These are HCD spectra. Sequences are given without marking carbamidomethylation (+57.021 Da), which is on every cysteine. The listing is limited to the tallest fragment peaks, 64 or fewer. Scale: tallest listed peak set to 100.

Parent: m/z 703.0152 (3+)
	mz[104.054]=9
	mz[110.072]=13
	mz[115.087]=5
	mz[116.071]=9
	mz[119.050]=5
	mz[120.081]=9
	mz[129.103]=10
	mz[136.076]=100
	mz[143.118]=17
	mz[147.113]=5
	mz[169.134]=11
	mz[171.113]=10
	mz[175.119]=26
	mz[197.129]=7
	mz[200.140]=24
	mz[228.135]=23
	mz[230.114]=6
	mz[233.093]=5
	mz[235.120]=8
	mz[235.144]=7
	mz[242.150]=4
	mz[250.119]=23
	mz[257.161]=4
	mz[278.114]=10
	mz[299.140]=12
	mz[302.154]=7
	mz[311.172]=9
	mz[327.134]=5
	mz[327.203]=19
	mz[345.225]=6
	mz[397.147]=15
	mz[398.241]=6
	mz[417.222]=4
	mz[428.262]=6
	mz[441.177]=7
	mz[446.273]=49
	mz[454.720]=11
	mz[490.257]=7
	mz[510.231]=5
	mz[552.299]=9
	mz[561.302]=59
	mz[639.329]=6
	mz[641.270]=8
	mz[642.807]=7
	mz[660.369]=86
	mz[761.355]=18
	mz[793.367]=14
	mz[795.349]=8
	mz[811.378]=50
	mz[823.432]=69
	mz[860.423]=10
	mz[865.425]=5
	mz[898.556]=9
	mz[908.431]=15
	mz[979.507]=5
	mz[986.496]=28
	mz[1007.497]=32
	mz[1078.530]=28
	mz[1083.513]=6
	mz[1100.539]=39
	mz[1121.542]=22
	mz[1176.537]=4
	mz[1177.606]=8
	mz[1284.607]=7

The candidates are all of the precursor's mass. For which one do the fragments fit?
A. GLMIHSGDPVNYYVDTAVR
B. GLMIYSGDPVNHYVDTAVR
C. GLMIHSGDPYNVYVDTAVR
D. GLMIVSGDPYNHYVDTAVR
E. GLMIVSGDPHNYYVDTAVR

The answer is A, GLMIHSGDPVNYYVDTAVR.

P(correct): 99%
Peak annotations: 104.05 imm. M, 110.07 imm. H, 136.08 imm. Y, 143.12 a2, 169.13 int PV-CO, 171.11 b2, 175.12 y1, 197.13 int PV, 250.12 int NY-CO, 257.16 y2-NH3, 278.11 int NY, 299.14 int YY-CO, 302.15 b3, 311.17 int PVN, 327.13 int YY, 345.23 y3, 397.15 int HSGD, 428.26 y4-H2O, 441.18 int NYY, 446.27 y4, 454.72 b9²⁺, 552.30 b5, 561.30 y5, 639.33 b6, 642.81 b12²⁺, 660.37 y6, 793.37 b8-H2O, 811.38 b8, 823.43 y7, 908.43 b9, 979.51 a10, 986.50 y8, 1007.50 b10, 1083.51 y9-NH3, 1100.54 y9, 1121.54 b11, 1284.61 b12
Likely co-fragmented peptide: NLVAFVSQEAGNR [z=2] - 228.14 b2, 327.20 b3, 398.24 b4, 417.22 y4, 761.36 y7, 860.42 y8, 1078.53 y10